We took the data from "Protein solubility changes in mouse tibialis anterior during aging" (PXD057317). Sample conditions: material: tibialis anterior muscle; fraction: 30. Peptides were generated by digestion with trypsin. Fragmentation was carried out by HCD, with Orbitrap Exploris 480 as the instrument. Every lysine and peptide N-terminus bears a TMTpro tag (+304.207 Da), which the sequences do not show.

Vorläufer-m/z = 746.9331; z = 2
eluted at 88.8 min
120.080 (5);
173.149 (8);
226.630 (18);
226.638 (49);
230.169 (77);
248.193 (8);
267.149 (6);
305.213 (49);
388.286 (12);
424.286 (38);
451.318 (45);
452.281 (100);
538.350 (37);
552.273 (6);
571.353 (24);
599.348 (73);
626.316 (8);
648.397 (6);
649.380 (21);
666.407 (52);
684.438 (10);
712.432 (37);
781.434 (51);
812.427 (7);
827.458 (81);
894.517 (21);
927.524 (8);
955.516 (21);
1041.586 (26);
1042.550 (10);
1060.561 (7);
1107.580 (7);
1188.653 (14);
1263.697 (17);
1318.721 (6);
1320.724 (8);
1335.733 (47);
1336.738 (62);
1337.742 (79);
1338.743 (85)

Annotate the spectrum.
imm F at 120.080, tag ion at 305.213, a1 at 424.286, y1 at 451.318, b1 at 452.281, y2 at 538.350, a2 at 571.353, b2 at 599.348, y3-H2O at 648.397, y3-NH3 at 649.380, y3 at 666.407, a3 at 684.438, b3 at 712.432, y4 at 781.434, b4 at 827.458, y5 at 894.517, a5 at 927.524, b5 at 955.516, y6 at 1041.586, b6 at 1042.550

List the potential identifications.
FFIDQSK - firm, 99%

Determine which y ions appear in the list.
y1, y2, y3, y4, y5 and y6.

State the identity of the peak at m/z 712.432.
m/z: 712.432 | Ion: b3 | Description: the first 3 residues (FFI), charge 1+